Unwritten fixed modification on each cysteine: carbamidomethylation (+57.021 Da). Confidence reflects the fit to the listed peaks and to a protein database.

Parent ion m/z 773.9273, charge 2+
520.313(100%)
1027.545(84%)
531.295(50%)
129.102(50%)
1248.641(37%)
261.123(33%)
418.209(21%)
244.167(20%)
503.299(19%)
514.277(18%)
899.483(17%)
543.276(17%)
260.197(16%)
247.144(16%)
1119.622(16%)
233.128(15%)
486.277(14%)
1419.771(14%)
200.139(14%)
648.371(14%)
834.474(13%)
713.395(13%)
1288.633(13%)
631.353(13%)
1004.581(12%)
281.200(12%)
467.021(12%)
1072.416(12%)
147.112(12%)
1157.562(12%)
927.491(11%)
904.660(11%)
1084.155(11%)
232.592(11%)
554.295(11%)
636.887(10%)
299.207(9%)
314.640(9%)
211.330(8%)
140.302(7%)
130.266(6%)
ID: KAVEN(deam)GLSVQPYIK
How sure: secure, 99%
Chemical formula: C70H115N17O22
Calculated monoisotopic mass: 1545.8403 Da
Error: -0.1 ppm
Share of listed intensity explained: 61%
Bond coverage: 8 of 13
Protein: Cytoplasmic aconitate hydratase (LOC113491646, A0A7E5V8A9)
Position in protein: 459-472
Measured neutral mass: 1545.840 Da
Order not fixed by the main ion series: K1-A2, E4-N5, G6-L7, S8-V9, P11-Y12
Peaks accounted for: {"129.102": "y1-18", "147.112": "y1", "200.139": "b2", "233.128": "internal PY-28", "260.197": "y2", "261.123": "internal PY", "281.200": "b3-18", "299.207": "b3", "514.277": "b10^2", "520.313": "y4", "543.276": "b5", "554.295": "b11-17^2", "631.353": "y5-17", "648.371": "y5", "834.474": "y7", "899.483": "b9", "1004.581": "y9", "1027.545": "b10", "1248.641": "y11"}

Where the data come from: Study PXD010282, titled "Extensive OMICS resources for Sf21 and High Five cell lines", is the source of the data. The study covers Spodoptera frugiperda and Trichoplusia ni. Experimental condition: strain: High Five; material: cells; extract: tryptic peptides, high pH reversed-phase prefractionated; method: MaxQuant Andromeda peak list, HCD FTMS. Enzymatic digestion was performed using trypsin. The software merged each recognised isotope cluster into one peak at charge 1.